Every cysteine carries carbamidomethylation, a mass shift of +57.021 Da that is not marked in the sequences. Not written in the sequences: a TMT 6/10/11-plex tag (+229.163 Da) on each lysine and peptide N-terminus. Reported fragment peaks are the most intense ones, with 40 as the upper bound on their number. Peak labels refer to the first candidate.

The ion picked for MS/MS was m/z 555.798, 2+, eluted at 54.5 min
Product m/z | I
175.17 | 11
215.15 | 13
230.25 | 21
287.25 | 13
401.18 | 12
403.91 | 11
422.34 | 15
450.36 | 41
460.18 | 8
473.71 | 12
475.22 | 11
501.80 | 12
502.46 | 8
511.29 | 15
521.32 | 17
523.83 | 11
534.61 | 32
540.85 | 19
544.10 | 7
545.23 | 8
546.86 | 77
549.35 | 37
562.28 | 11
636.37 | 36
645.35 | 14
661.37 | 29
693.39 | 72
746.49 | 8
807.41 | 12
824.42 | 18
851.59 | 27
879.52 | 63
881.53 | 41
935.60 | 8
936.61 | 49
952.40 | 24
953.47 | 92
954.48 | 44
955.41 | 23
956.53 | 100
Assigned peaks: 175.17 y(1) | 475.22 y(4) | 562.28 y(5) | 661.37 y(6) | 824.42 y(7) | 287.25 b(1) | 450.36 b(2) | 549.35 b(3) | 636.37 b(4) | 693.39 b(5) | 879.52 b(6) | 936.61 b(7) | 215.15 y(2)-NH3 | 401.18 y(3)-NH3 | 545.23 y(5)-NH3 | 807.41 y(7)-NH3 | 403.91 y(7)-H2O(2+) | 422.34 a(2) | 521.32 a(3) | 546.86 p-H2O(2+)
Matches: {"GYVSGWGR": 0.99}
PTMs: only the fixed ones | Calculated mass: 1109.5821 Da | Share of listed intensity explained: 51% | Bond coverage: 7 of 7 | Precursor neutral mass: 1109.581 Da | Termini: one end was not made by the enzyme

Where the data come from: Origin (species): Homo sapiens. BALF supernatant filtered, concentrated, albumin/IgG depleted, acetone precipitated, FASP trypsin digestion, TMT 10-plex labelling, pooled, C18 StageTip high-pH fractionation (10 fractions); nanoLC C18, Orbitrap Fusion Lumos, positive DDA SPS-MS3. Recorded for this sample: material: bronchoalveolar lavage fluid supernatant; mixed groups: active TB pretreatment and end of treatment in one TMT set; extract: albumin and IgG depleted, C18 StageTip fractionated peptides; fraction: fraction 6. Peptides were generated by digestion with trypsin. Data were collected with CID fragmentation on Orbitrap Fusion Lumos. The fragment scans are low resolution (about ±0.5 m/z).